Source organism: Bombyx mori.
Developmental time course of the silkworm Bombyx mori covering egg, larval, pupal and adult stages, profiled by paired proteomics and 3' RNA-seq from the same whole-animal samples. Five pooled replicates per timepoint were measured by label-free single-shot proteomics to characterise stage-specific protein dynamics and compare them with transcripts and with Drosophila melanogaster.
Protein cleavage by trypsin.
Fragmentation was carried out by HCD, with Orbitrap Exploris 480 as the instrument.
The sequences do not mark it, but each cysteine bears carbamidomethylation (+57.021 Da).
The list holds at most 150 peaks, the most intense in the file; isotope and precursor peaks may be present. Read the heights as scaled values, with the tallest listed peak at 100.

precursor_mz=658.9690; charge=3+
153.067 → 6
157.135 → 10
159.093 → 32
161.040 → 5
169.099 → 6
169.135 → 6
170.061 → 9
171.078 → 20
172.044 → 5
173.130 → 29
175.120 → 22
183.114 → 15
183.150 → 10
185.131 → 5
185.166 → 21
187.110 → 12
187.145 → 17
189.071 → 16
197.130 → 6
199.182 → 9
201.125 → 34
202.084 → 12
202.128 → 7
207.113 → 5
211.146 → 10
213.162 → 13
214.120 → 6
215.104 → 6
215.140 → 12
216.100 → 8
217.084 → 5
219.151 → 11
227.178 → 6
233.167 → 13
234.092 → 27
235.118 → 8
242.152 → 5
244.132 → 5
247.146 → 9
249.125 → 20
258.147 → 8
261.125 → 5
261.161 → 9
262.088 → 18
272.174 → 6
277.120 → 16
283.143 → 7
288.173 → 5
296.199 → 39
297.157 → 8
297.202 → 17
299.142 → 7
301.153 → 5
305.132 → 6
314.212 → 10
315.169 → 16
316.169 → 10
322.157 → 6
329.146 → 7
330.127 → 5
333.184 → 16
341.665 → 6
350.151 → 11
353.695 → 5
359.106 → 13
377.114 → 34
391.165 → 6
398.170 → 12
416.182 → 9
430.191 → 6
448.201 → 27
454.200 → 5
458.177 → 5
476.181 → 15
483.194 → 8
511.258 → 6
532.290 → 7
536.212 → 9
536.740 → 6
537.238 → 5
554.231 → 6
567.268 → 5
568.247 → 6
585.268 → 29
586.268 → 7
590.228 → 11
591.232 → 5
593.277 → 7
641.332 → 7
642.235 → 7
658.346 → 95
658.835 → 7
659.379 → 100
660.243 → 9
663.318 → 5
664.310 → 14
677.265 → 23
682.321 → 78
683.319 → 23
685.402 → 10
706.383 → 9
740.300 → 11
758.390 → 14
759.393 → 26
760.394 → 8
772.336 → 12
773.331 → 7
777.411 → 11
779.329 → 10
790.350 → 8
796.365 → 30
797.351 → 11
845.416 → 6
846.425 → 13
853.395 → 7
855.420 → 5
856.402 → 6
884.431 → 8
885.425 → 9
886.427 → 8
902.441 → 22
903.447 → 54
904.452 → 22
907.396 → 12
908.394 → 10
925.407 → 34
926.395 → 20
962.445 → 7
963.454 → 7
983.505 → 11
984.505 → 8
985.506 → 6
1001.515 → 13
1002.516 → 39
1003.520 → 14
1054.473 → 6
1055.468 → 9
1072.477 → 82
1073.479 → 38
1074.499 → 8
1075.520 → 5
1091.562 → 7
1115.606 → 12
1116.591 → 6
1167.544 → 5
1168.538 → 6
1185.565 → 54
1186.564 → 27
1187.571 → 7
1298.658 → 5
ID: CTDVNSIIFENPHN[Deamidated]GEK
Probability correct: 98%
Mods: deamidation on N14 | Formula: C83H127N23O31S | Mass error: +3.2 ppm | Share of listed intensity explained: 46% | Backbone bonds with an ion: 13 of 16 | Source protein: Apolipophorin protein (I, G1UIS8) | Species: Bombyx mori | Order taken from the database: C1-T2, G15-K17
Ions assigned: a2 234.092 | y2-H2O 258.147 | b2 262.088 | internal VNS-H2O 283.143 | internal SII-H2O 296.199 | internal SII-H2O iso1 297.202 | internal VNS 301.153 | internal SII 314.212 | y3-H2O 315.169 | internal DVN 329.146 | y3 333.184 | y6^2+ 341.665 | internal PHN[Deamidated] 350.151 | b3-H2O 359.106 | b3 377.114 | internal FEN 391.165 | internal DVNS 416.182 | y4-H2O 430.191 | y4 448.201 | y8-H2O^2+ 454.200 | b4-H2O 458.177 | b4 476.181 | internal PHN[Deamidated]GE 536.212 | y9^2+ 536.740 | y9^2+ iso1 537.238 | y5-NH3 568.247 | y5 585.268 | y5 iso1 586.268 | b5 590.228 | b5 iso1 591.232 | y10^2+ 593.277 | y6-H2O 664.310 | b6 677.265 | y6 682.321 | y6 iso1 683.319 | b7-H2O 772.336 | y7-NH3 779.329 | b7 790.350 | y7 796.365 | b8-H2O 885.425 | b8-H2O iso1 886.427 | b8 903.447 | b8 iso1 904.452 | y8-H2O 907.396 | y8-H2O iso1 908.394 | y8 925.407 | y9-H2O 1054.473 | y9-NH3 1055.468 | y9 1072.477 | y9 iso1 1073.479 | y10-H2O 1167.544 | y10-NH3 1168.538 | y10 1185.565 | y10 iso1 1186.564 | y10 iso2 1187.571 | y11 1298.658